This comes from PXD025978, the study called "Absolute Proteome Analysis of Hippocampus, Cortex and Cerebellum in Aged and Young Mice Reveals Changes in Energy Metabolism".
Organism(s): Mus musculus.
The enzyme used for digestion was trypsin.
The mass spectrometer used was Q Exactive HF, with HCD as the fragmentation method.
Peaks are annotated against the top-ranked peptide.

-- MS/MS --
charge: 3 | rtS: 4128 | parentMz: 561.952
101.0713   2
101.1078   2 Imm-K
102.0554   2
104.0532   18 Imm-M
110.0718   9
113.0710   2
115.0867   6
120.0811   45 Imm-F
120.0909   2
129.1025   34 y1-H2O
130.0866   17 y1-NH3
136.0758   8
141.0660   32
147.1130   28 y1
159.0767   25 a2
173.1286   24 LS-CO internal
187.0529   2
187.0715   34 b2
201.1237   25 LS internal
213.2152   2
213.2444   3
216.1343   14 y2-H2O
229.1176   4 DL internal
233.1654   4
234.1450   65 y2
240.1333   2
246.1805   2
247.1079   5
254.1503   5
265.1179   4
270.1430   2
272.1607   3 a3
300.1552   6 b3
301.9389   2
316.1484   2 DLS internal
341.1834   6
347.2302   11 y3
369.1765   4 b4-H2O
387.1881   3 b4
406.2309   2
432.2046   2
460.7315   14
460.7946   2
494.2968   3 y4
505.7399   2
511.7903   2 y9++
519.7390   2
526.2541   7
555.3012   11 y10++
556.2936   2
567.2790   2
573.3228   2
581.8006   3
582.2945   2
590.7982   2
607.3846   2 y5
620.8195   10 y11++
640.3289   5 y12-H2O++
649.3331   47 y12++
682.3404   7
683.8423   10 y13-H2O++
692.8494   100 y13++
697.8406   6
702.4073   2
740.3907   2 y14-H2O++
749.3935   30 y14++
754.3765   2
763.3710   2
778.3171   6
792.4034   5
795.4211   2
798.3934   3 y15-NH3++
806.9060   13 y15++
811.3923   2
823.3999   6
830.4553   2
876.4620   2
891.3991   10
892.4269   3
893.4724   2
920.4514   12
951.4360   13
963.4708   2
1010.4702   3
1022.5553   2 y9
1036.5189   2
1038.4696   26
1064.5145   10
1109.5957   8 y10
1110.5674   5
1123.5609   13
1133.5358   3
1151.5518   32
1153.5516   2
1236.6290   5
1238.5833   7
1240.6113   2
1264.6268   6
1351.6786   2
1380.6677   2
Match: ADLSGMSGSRDLFISK
ID confidence: confident
Could also be: none close
PTMs: none
Molecular formula: C71H118N20O25S
Intensity explained: 64%
Cleavages seen: 12 of 15
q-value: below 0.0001
Neutral mass: 1682.834 Da
Order taken from the database: G8-D11